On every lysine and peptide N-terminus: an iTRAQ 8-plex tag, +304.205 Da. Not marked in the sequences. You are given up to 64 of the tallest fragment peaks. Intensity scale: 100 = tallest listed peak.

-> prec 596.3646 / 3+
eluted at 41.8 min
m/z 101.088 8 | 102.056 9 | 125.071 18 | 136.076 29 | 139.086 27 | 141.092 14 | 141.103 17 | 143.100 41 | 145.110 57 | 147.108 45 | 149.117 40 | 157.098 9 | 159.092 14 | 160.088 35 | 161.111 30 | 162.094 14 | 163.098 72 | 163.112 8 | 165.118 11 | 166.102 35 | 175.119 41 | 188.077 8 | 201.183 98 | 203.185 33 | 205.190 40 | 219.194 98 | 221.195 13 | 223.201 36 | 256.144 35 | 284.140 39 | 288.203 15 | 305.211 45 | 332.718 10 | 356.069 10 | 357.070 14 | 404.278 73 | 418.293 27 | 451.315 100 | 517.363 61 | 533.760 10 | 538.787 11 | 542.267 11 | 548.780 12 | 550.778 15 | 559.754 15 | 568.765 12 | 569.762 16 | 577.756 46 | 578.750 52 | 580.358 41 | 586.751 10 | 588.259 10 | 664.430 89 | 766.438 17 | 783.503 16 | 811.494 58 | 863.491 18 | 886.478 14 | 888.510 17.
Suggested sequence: VIFFLPWEK, probability 90%
Elemental formula: C76[13C]14H135N17[15N]2O18 | Calculated mass: 1786.0643 Da | Mass error: +4.3 ppm | Intensity explained: 30% | Bond coverage: 8 of 8 | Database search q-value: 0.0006 | Order not shown by the fragments: none
What each peak is: [(102.06, "imm. E"), (159.09, "imm. W"), (305.21, "tag ion"), (404.28, "b1"), (451.32, "y1"), (517.36, "b2"), (580.36, "y2"), (664.43, "b3"), (766.44, "y3"), (783.50, "a4"), (811.49, "b4"), (863.49, "y4")]

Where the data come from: The sample is from Acanthochromis polyacanthus. Recorded for this sample: material: whole brain; time: juvenile, 5 weeks old; extract: protein, tryptic peptides, SCX fractionated; mixed channels: control and elevated CO2 (short-term, long-term, inter-generational) for sensitive and tolerant parental phenotypes. Proteolysis was carried out with trypsin. The mass spectrometer used for acquisition was Q Exactive HF.